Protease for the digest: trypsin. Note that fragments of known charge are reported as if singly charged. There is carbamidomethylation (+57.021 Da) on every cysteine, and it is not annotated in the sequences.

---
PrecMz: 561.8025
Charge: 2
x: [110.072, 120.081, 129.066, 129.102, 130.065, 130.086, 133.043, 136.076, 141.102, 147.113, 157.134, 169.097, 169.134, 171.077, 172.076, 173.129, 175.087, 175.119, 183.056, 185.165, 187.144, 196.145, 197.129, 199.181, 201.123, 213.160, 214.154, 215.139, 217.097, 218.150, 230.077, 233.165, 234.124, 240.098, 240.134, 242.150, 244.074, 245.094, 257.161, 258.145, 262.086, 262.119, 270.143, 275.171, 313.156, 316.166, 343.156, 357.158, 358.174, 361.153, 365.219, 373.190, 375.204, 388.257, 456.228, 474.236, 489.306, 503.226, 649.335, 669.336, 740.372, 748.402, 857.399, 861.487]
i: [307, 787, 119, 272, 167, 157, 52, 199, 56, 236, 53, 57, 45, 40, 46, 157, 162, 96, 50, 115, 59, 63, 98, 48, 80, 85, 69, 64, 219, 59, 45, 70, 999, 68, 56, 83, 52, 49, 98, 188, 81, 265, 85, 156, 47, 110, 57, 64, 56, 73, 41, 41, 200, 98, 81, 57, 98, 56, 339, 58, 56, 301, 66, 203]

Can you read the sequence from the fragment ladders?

For precursor m/z 561.8025 and charge 2+: neutral mass 1121.590 Da.

y series from the C-terminal end, starting value H2O + H+ (19.018):
y1 147.113: +128.095 = K
y2 275.171: +128.058 = Q
y3 388.257: +113.086 = L/I
y4 489.306: +101.049 = T
y5 649.335: +160.029 = C(+57.02)
y6 748.402: +99.067 = V
y7 861.487: +113.085 = L/I
Whole peptide (MH+) minus the last y ion: 261.11 = possibly F + N (order not shown)

b series read N-terminus first; origin at a proton (1.007):
b2 262.119: +261.112 = possibly F + N (order not shown)
b3 375.204: +113.085 = L/I

Result: [gap 261.112]LVCTLQK, incomplete where a mass is shown. Any L could be I.

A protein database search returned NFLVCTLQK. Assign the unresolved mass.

- NF: calculated 261.111, observed 261.112
Peptide mass: 1121.590 Da (calculated).

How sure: 0.99
Fragment matches: [(120.081, "F immonium"), (129.102, "y(1)-H2O"), (130.086, "y(1)-NH3"), (133.043, "C(cam) immonium"), (147.113, "y(1)"), (185.165, "internal-LV-CO"), (187.144, "internal-TL-CO"), (197.129, "internal-TL-H2O"), (213.160, "internal-LV"), (214.154, "internal-LQ-CO"), (215.139, "internal-TL"), (234.124, "a(2)"), (242.150, "internal-LQ"), (244.074, "internal-CT-H2O"), (245.094, "b(2)-NH3"), (257.161, "y(2)-H2O"), (258.145, "y(2)-NH3"), (262.086, "internal-CT"), (262.119, "b(2)"), (275.171, "y(2)"), (316.166, "y(5)-H2O++"), (358.174, "b(3)-NH3"), (361.153, "internal-VCT"), (373.190, "internal-LVC"), (375.204, "b(3)"), (388.257, "y(3)"), (474.236, "internal-LVCT"), (489.306, "y(4)"), (503.226, "internal-CTLQ"), (649.335, "y(5)"), (748.402, "y(6)"), (861.487, "y(7)")]